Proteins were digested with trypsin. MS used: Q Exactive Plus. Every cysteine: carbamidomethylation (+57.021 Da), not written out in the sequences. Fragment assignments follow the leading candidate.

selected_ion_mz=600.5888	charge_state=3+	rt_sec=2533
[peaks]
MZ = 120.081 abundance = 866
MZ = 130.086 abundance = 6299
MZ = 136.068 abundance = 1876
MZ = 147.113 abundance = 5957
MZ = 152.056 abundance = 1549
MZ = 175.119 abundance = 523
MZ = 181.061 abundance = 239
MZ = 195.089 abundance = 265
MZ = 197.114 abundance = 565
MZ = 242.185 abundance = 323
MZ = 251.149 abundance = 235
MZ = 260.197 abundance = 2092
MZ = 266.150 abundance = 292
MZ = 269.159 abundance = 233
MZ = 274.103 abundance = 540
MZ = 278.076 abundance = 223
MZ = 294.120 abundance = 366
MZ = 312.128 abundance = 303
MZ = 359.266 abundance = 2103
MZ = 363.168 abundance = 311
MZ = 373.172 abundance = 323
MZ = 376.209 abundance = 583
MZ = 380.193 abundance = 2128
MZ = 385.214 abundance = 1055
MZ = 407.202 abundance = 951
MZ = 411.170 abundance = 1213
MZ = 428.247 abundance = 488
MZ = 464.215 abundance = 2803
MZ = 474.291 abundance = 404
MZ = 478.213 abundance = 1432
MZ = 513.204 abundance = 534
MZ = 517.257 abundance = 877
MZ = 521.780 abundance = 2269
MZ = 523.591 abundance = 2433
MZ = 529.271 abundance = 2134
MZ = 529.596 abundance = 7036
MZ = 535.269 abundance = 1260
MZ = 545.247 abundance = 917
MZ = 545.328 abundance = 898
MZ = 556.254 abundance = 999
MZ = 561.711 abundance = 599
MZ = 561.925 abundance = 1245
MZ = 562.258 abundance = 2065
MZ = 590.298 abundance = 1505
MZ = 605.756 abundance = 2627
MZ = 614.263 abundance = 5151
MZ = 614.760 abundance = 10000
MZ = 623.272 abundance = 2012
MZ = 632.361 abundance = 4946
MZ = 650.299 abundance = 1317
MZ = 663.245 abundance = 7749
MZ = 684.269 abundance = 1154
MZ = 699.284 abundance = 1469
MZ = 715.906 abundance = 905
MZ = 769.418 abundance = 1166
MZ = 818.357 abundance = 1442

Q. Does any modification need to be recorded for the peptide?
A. Yes, the peptide is modified: phosphorylation on S3 and phosphorylation on S7.

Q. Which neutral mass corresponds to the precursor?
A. Computed: 1798.745 Da. Method: (m/z − 1.00728) × 3.

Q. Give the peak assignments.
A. 147.113 y1+, 260.197 y2+, 359.266 y3+, 474.291 y4+, 545.328 y5+, 632.361 y6+, 769.418 y7+, 385.214 y7++, 130.086 y1-NH3+, 242.185 y2-H2O+, 376.209 y7-H2O++, 590.298 y11-H3PO4++, 312.128 b3-H3PO4+, 274.103 int SAD, 373.172 int SADV, 120.081 immonium F

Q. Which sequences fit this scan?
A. QNS[Phospho]LHGS[Phospho]FHSADVLK 0.99

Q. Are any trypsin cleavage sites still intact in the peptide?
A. Count: 0.

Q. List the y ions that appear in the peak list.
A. y1, y2, y3, y4, y5, y6 and y7.

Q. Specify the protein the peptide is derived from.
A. BMP-2-inducible protein kinase (BMP2K, Q9NSY1), residues 1105 to 1119.